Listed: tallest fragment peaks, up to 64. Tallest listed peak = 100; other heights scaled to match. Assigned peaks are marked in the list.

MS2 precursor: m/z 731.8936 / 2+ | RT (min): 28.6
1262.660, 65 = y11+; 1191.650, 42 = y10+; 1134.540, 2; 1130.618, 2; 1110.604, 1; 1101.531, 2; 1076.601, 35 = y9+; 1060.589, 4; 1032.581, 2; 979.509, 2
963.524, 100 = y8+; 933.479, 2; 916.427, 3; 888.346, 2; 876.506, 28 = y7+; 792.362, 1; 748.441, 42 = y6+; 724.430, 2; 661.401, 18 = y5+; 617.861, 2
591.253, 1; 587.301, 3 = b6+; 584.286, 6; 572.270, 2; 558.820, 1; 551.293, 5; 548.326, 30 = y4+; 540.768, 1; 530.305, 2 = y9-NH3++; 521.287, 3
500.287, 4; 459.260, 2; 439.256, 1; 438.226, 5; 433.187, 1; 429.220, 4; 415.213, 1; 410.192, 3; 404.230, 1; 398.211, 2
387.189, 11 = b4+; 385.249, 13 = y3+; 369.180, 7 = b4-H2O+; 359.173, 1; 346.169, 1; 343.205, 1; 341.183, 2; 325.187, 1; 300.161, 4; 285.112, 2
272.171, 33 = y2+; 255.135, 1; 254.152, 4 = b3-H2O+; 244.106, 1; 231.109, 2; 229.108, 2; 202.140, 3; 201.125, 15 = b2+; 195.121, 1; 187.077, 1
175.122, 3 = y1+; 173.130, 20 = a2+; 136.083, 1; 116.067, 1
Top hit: SIADLSQSIYIPR
Conf.: 99%
Chemical formula: C65H107N17O21; Error: -6.9 ppm; Matched intensity: 83%; Bond coverage: 11 of 12; Stretches of unproven order: S1-I2

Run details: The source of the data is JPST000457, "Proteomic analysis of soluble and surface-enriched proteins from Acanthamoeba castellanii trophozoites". Recorded for this sample: organism: Acanthamoeba castellanii; material: trophozoite cells; method: SDS-PAGE gel bands, nanoESI LC-MS/MS. Enzyme: trypsin.